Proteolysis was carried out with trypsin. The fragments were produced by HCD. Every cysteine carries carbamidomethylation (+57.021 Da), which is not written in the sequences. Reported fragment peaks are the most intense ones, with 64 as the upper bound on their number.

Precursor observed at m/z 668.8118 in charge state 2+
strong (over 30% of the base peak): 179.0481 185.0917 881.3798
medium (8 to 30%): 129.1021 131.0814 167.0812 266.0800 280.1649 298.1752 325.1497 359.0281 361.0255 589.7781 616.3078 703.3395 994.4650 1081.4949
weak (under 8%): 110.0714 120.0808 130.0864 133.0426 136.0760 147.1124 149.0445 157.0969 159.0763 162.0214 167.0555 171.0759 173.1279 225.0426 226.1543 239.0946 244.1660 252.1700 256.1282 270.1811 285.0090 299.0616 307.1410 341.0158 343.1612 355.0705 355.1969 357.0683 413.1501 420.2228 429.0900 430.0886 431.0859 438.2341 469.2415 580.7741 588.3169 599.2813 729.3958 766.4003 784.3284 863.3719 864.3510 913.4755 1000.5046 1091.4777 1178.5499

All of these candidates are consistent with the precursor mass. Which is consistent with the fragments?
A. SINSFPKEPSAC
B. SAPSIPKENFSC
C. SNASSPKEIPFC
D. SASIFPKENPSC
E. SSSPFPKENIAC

Option B.

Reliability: 0.99
Marked peaks:
| m/z | ion |
|---|---|
| 179.0481 | y1 |
| 266.0800 | y2 |
| 413.1501 | y3 |
| 784.3284 | y6 |
| 881.3798 | y7 |
| 994.4650 | y8 |
| 1081.4949 | y9 |
| 1178.5499 | y10 |
| 589.7781 | y10++ |
| 159.0763 | b2 |
| 256.1282 | b3 |
| 343.1612 | b4 |
| 863.3719 | y7-H2O |
| 864.3510 | y7-NH3 |
| 580.7741 | y10-H2O++ |
| 325.1497 | b4-H2O |
| 438.2341 | b5-H2O |
| 131.0814 | a2 |
| 157.0969 | internal PS-CO |
| 167.0812 | internal PS-H2O |
| 185.0917 | internal PS |
| 226.1543 | internal PK |
| 280.1649 | internal PSI-H2O |
| 298.1752 | internal PSI |
| 355.1969 | internal PKE |
| 469.2415 | internal PKEN |
| 616.3078 | internal PKENF |
| 703.3395 | internal PKENFS |
| 120.0808 | imm(F) |
| 133.0426 | imm(C(cam)) |